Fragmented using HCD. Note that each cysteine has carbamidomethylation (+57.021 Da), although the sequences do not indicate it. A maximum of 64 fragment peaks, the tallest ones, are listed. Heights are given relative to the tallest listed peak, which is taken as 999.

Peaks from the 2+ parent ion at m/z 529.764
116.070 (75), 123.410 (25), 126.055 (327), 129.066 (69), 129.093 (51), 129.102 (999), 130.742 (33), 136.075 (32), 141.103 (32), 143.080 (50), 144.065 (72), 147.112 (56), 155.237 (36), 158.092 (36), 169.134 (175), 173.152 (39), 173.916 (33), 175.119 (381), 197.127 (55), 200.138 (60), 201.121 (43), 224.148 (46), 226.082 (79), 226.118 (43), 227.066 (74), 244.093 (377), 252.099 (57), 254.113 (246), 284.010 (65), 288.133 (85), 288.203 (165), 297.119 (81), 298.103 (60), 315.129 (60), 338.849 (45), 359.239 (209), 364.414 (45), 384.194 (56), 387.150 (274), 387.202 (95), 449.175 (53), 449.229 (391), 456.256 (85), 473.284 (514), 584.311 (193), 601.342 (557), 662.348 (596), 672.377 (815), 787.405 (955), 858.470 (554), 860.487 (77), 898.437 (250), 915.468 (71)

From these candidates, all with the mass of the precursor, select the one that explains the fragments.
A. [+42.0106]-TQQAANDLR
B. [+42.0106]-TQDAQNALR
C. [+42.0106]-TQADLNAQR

(B)

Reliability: 0.99
Annotated peaks: 787.41 is y7 | 672.38 is y6 | 601.34 is y5 | 473.28 is y4 | 449.23 is y8-18^2 | 175.12 is y1 | 244.09 is int(QD) | 387.15 is b3 | 898.44 is y8-17 | 254.11 is b2-18 | 359.24 is y3 | 584.31 is y5-17 | 288.20 is y2 | 456.26 is y4-17 | 116.07 is a1 | 144.07 is b1 | 915.47 is y8 | 315.13 is int(QDA) | 158.09 is y1-17